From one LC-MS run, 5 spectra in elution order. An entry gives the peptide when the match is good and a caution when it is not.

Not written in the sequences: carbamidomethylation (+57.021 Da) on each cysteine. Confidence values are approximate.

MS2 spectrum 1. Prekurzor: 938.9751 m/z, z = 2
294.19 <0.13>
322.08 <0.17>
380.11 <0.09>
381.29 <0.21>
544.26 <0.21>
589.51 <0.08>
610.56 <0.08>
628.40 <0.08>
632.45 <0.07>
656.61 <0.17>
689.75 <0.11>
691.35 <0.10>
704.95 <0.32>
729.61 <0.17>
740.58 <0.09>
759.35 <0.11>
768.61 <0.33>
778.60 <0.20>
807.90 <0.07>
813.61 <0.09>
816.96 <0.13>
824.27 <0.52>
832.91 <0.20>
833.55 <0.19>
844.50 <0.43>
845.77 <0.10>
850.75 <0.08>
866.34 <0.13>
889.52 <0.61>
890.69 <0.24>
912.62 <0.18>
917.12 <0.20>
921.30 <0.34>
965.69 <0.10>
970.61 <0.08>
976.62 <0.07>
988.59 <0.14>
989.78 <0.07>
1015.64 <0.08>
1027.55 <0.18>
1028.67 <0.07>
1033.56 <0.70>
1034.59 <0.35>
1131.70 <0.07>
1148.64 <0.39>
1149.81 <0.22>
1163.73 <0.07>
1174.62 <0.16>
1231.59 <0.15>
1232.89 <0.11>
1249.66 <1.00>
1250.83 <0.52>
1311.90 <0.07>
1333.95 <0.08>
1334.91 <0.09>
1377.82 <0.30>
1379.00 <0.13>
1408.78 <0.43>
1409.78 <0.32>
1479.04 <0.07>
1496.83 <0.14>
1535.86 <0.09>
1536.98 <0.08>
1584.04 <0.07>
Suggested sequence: VIEGTKTDGSPTFYSFK (confidence 99%)
Monoisotopic mass: 1875.9254 Da
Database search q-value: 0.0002
Protein match: Kininogen-1 (Kng1, O08677)
Peak identities:
y2 +FK: 294.19
y4 +YS: 544.26
y5 +F: 691.35
y7 +PT: 889.52
y8 +S: 976.62
y9 +G: 1033.56
y10 +D: 1148.64
y11 +T: 1249.66
y12 +K: 1377.82
y12²⁺: 689.75
y14 +GT: 1535.86
y14²⁺: 768.61
y15²⁺ +E: 832.91
b6: 628.40
b7 +T: 729.61
b8 +D: 844.50
b10 +GS: 988.59
b14: 1496.83
y9-H2O: 1015.64
y10-NH3: 1131.70
y11-H2O: 1231.59
b6-H2O: 610.56
b10-H2O: 970.61
y3 or b4-H2O: 381.29
y7 13C: 890.69
b10 13C: 989.78
y9 13C: 1034.59
y10 13C: 1149.81
y11 13C: 1250.83
y12 13C: 1379.00
y14 13C: 1536.98

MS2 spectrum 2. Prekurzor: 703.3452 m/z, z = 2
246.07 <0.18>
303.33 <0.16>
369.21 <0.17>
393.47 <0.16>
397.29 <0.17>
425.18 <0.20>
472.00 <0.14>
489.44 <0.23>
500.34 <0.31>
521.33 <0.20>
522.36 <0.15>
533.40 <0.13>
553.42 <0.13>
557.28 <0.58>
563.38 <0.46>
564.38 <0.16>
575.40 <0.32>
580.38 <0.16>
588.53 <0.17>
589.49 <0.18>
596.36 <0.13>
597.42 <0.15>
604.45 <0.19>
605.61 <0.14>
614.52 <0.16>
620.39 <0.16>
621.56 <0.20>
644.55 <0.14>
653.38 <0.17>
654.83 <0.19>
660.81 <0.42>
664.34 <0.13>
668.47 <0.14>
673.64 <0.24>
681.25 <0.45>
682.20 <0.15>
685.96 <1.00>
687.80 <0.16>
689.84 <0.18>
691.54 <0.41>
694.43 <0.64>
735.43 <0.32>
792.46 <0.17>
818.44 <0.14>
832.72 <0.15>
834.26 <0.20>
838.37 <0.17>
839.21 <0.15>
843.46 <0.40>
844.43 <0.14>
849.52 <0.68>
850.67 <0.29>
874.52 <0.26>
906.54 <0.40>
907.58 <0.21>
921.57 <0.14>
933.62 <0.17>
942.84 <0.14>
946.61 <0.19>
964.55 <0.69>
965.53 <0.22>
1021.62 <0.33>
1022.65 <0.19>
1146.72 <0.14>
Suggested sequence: unknown

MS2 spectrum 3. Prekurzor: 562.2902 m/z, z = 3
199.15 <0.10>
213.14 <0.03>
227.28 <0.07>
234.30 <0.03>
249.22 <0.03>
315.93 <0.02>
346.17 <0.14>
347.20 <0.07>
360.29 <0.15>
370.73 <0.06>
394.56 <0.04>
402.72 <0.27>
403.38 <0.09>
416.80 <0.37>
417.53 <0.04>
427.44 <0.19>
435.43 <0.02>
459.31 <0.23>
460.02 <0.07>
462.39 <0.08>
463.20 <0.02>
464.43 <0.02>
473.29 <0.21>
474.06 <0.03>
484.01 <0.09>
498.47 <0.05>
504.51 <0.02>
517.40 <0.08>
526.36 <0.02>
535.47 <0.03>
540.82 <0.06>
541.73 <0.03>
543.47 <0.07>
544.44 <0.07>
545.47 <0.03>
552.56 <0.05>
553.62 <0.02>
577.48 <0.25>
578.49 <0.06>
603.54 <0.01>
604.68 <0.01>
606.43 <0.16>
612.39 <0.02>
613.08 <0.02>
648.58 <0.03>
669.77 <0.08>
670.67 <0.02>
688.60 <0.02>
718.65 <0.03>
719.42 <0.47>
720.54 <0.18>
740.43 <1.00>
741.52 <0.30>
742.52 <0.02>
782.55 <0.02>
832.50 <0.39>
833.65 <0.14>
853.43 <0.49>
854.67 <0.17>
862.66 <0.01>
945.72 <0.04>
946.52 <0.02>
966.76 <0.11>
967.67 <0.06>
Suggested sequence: TEEEDDLIHTKAKR (confidence 90%)
Monoisotopic mass: 1683.8428 Da
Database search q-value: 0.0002
Protein match: Cytokine receptor-like factor 2 (Crlf2, A0A0R4J0F5)
Peak identities:
y6: 740.43
y7 +I: 853.43
y7²⁺: 427.44
y8 +L: 966.76
y8²⁺: 484.01
b3 +TEE: 360.29
b6 +EDD: 719.42
b7 +L: 832.50
b7²⁺: 416.80
b8 +I: 945.72
b8²⁺: 473.29
b2-H2O: 213.14
b6 13C: 720.54
y6 13C: 741.52
b7 13C: 833.65
b8 13C: 946.52
y8 13C: 967.67

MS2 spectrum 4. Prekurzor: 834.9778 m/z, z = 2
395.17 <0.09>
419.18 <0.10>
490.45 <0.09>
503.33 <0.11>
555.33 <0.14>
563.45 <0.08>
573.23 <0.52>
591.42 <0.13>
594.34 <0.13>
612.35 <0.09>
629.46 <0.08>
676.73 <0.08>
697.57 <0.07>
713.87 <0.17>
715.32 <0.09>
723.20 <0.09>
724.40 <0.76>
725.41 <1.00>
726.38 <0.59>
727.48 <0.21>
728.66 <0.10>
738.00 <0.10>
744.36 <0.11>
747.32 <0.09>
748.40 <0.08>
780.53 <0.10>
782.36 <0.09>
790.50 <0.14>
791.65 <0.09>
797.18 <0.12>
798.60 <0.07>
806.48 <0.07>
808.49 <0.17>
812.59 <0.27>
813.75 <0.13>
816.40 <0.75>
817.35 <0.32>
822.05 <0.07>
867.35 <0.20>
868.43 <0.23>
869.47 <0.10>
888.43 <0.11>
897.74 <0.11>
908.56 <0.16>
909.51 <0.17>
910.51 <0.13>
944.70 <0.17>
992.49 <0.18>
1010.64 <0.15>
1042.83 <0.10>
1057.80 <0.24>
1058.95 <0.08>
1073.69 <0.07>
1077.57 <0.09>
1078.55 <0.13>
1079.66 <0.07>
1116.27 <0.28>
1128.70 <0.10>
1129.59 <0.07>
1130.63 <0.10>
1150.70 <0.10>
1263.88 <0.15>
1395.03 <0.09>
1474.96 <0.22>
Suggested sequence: LREAAALGDIREVQK (confidence 95%)
Monoisotopic mass: 1667.9319 Da
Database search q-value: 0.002
Protein match: Ankyrin repeat domain-containing protein 40 (Ankrd40, Q5SUE8)
Peak identities:
y4: 503.33
y8: 944.70
y9 +L: 1057.80
y10 +A: 1128.70
b6: 612.35
b7 +L: 725.41
b8 +G: 782.36
b9 +D: 897.74
b10 +I: 1010.64
b13 +REV: 1395.03
b6-H2O: 594.34
a7: 697.57
b7 13C: 726.38
y9 13C: 1058.95
y10 13C: 1129.59

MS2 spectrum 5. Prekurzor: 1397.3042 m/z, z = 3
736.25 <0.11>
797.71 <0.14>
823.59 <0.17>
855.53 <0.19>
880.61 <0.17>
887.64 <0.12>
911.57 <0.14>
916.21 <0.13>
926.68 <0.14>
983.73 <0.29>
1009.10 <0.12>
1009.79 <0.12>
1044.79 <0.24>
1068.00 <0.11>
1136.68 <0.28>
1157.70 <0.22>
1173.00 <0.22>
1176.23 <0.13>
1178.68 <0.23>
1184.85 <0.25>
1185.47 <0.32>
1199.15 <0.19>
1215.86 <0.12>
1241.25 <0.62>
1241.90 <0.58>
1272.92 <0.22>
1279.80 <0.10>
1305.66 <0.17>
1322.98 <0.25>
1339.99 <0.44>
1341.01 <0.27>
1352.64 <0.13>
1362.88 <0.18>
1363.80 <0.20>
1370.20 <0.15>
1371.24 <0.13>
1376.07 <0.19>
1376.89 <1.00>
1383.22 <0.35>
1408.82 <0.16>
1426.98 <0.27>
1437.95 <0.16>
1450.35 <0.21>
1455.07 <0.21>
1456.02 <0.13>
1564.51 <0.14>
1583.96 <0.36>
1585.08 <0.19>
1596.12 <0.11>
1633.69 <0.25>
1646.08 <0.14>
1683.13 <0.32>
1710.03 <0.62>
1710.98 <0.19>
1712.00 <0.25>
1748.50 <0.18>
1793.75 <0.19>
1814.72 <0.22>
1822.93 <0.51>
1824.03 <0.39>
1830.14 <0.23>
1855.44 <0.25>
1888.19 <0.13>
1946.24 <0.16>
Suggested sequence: AHCLSEVEHDTM[Oxidation]PADLPAIAADFVEDQEVCKNYAEAK (confidence 90%)
Monoisotopic mass: 4188.8715 Da
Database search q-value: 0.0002
Protein match: Albumin (Alb, P07724)
Peak identities:
y7: 823.59
y8 +C: 983.73
y11 +QEV: 1339.99
y12 +D: 1455.07
y13 +E: 1583.96
y14 +V: 1683.13
y15 +F: 1830.14
y21²⁺: 1184.85
y22²⁺ +L: 1241.25
y28²⁺: 1564.51
b7: 797.71
b8 +E: 926.68
b10 +HD: 1178.68
b11 +T: 1279.80
b15: 1710.03
b15²⁺: 855.53
b16 +L: 1822.93
b31²⁺: 1748.50
y12-NH3: 1437.95
b12-H2O: 1408.82
y11 13C: 1341.01
y12 13C: 1456.02
y13 13C: 1585.08
b15 13C: 1710.98
b16 13C: 1824.03

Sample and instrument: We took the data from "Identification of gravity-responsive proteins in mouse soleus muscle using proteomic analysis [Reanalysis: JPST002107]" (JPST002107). This sample is of Mus musculus origin. Peptides were produced with trypsin as the protease. Instrument: LTQ Orbitrap Elite (fragmentation by CID). Fragment masses are of low resolution, good to about 0.5 m/z.